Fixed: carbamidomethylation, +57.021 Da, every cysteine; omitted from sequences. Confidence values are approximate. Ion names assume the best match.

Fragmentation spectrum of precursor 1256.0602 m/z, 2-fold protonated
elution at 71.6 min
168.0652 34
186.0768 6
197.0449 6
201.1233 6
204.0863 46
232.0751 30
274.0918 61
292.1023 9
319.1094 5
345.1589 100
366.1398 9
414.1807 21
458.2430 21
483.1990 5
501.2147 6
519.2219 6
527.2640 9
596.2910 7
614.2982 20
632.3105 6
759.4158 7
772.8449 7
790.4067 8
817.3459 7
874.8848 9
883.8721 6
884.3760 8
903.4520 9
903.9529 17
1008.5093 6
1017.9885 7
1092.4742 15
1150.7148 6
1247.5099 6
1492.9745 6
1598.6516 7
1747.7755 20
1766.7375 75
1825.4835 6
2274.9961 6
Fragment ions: y7+ at 817.3459 | y9+ +FQ at 1092.4742 | y14+ at 1598.6516 | y16+ +PA at 1766.7375 | y16++ at 883.8721 | b2+ +CA at 232.0751 | b3+ +L at 345.1589 | b4+ +I at 458.2430 | b6+ +SS at 632.3105 | b5-H2O+ at 527.2640 | b6-H2O+ at 614.2982 | internal IS at 201.1233 | y16++ M+1 at 884.3760
Top hit: CALISSIPAGCSTTFQCHGMQGK (confidence 90%)
Modified residues: only the fixed ones
Molecular formula: C103H167N31O34S4
Precursor mass error: -4.6 ppm
Cleavages seen: 8 of 22
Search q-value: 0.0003
Protein match: Uncharacterized protein isoform X1 (LOC106605344, A0A1S3RWS0)
Precursor neutral mass: 2510.106 Da
Order taken from the database: C1-A2, P8-A9, G10-T14, F15-Q16, C17-K23

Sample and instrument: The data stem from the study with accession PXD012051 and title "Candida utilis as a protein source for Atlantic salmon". The sample was taken from Salmo salar. The protease here was trypsin. Instrument | Q Exactive.